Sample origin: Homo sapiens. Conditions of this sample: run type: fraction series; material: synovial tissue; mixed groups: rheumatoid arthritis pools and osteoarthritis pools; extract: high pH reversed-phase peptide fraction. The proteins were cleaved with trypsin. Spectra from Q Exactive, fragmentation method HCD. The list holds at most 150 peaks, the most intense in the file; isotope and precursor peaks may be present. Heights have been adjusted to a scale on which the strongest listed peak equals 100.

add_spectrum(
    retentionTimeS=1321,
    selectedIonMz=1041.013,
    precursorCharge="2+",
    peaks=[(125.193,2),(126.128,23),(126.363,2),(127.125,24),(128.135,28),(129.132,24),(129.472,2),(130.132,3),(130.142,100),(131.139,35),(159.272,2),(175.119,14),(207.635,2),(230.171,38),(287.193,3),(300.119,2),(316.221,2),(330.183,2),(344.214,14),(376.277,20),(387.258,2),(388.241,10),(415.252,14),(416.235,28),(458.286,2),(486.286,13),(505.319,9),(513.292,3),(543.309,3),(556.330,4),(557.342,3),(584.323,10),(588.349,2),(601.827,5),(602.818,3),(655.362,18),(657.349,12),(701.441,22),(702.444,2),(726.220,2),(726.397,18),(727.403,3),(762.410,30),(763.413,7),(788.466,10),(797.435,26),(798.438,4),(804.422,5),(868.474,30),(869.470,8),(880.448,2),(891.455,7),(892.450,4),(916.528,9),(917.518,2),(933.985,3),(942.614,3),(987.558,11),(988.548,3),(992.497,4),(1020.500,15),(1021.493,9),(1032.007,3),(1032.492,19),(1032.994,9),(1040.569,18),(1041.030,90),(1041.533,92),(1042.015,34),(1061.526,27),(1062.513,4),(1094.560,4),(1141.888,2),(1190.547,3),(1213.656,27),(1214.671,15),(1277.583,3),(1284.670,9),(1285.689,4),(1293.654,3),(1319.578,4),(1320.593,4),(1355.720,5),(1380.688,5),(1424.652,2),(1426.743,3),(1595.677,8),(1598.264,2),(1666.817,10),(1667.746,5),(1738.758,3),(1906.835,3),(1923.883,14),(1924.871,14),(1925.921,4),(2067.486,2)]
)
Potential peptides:
* (tmt)-NAAGNFSEPSDSSGAITAR | high
Calculated monoisotopic mass: 2080.0024 Da
Explained intensity: 42%
Bond coverage: 11 of 18
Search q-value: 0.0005
From protein: Titin (TTN, Q8WZ42)
Taxon: Homo sapiens
Stretches of unproven order: P9-D11, G14-A18
Ions assigned:
- reporter ion, 126.128
- reporter ion, 127.125
- reporter ion, 128.135
- reporter ion, 129.132
- reporter ion, 130.132
- reporter ion, 130.142
- reporter ion, 131.139
- y1+, 175.119
- cleaved tag, 230.171
- int PSD, 300.119
- a1+, 316.221
- y3-NH3+, 330.183
- b1+, 344.214
- a2+, 387.258
- b2+, 415.252
- a3+, 458.286
- b3+, 486.286
- b4+, 543.309
- y6+, 588.349
- b5+, 657.349
- y8+, 762.410
- y8+ M+1, 763.413
- b6+, 804.422
- b7+, 891.455
- a8+, 992.497
- b8+, 1020.500
- parent-H2O++, 1032.007
- parent-NH3++, 1032.492
- parent-NH3++ M+1, 1032.994
- y11+, 1061.526
- y13+, 1277.583
- y14+, 1424.652